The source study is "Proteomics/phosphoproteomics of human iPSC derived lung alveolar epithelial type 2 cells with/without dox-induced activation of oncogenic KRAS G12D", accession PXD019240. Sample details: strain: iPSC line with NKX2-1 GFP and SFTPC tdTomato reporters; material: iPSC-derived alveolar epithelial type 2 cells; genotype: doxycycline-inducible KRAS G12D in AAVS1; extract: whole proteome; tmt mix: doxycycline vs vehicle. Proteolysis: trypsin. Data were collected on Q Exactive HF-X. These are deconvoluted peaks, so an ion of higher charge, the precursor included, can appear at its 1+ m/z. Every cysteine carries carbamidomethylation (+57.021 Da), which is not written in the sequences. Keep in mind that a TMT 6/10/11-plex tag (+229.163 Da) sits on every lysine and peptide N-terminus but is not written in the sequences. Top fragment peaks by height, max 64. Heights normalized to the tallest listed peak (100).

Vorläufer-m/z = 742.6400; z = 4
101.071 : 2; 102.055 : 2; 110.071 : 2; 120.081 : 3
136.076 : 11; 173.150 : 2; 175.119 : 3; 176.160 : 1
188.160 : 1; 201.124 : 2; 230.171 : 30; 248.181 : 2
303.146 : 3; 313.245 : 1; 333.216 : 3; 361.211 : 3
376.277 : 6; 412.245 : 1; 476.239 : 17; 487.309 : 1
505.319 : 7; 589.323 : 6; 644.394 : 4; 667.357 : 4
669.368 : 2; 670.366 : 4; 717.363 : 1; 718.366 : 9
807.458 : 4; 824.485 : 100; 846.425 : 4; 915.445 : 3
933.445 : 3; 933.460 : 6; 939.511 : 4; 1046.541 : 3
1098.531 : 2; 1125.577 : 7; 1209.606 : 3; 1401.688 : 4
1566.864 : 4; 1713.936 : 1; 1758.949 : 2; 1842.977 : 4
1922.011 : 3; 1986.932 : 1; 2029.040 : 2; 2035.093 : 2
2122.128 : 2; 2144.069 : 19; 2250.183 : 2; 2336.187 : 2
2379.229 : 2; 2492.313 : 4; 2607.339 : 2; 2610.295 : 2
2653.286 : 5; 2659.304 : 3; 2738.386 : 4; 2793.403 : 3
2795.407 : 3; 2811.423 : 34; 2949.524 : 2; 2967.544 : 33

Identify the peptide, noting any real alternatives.
1) MDIEQSLYKFEGEDYREK [high]

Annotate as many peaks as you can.
immonium Q (101.071) | immonium E (102.055) | immonium F (120.081) | immonium Y (136.076) | int(SL) (201.124) | tag ion (230.171) | a1 (333.216) | b1 (361.211) | y1 (376.277) | b2 (476.239) | y2-H2O (487.309) | y2 (505.319) | b3 (589.323) | y3-NH3 (644.394) | b4 (718.366) | y4-NH3 (807.458) | y4 (824.485) | b5 (846.425) | b6-H2O (915.445) | b6 (933.460) | y5 (939.511) | b7 (1046.541) | y7 (1125.577) | b8 (1209.606) | y9 (1401.688) | b9 (1566.864) | b10 (1713.936) | y10 (1758.949) | b11 (1842.977) | y11 (1922.011) | b13 (2029.040) | y12 (2035.093) | y13 (2122.128) | b14 (2144.069) | y14 (2250.183) | y15 (2379.229) | y16 (2492.313) | y17 (2607.339) | precursor (2967.544)

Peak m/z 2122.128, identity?
m/z 2122.128 is labelled y13, which refers to the last 13 residues (SLYKFEGEDYREK), charge 1+.

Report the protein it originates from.
SWI/SNF-related matrix-associated actin-dependent regulator of chromatin subfamily A member 1 (SMARCA1, P28370), residues 708 to 725.